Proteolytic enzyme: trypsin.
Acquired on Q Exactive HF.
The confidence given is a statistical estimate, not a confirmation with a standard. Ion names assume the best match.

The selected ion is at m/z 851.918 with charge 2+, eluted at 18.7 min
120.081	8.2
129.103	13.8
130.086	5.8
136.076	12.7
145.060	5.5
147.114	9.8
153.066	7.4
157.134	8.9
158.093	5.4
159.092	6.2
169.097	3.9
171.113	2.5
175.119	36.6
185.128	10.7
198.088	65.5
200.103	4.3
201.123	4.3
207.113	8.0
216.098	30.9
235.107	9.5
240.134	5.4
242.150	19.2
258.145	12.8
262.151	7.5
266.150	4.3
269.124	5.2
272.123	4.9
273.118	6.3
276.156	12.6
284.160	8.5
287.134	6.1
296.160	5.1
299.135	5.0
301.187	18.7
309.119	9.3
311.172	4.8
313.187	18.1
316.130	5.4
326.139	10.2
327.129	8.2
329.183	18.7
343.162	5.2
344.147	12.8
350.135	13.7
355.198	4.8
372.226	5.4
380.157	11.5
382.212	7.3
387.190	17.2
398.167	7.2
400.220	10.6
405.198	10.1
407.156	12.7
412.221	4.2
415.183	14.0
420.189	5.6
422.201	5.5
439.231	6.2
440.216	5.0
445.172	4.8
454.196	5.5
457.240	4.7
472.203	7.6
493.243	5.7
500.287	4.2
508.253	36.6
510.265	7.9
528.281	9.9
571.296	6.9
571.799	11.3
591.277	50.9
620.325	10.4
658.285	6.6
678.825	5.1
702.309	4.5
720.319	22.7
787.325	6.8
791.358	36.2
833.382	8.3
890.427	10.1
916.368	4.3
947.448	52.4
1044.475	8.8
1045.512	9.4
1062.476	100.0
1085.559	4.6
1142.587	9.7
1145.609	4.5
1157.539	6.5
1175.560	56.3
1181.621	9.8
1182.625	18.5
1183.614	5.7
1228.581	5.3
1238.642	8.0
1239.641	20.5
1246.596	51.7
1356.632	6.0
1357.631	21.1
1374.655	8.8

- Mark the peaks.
  147.114 y1 +K
276.156 y2 +E
405.198 y3 +E
591.277 y4 +W
720.319 y5 +E
791.358 y6 +A
890.427 y7 +V
947.448 y8 +G
1062.476 y9 +N[Deamidated]
1175.560 y10 +L
1246.596 y11 +A
1374.655 y12 +Q
145.060 b2 +GS
216.098 b3 +A
329.183 b4 +L
457.240 b5 +Q
528.281 b6 +A
129.103 y1-H2O
130.086 y1-NH3
258.145 y2-H2O
387.190 y3-H2O
702.309 y5-H2O
1157.539 y10-H2O
1228.581 y11-H2O
1357.631 y12-NH3
678.825 y12-H2O^2
198.088 b3-H2O
311.172 b4-H2O
439.231 b5-H2O
440.216 b5-NH3
510.265 b6-H2O
301.187 a4
500.287 a6
157.134 AL-CO internal
171.113 VA internal
185.128 AL internal
200.103 QA internal
242.150 LQ internal
272.123 N[Deamidated]GV internal
313.187 ALQ internal
316.130 EW internal
343.162 N[Deamidated]GVA internal
400.220 SALQ internal
445.172 EWE internal
159.092 imm. W

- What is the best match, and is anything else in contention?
  1. GSALQALN[Deamidated]GVAEWEEK, 99%

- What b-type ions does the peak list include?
  b2, b3, b4, b5 and b6.

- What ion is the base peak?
  The signal at m/z 1062.476 is annotated y9: the last 9 residues (NGVAEWEEK), charge 1+.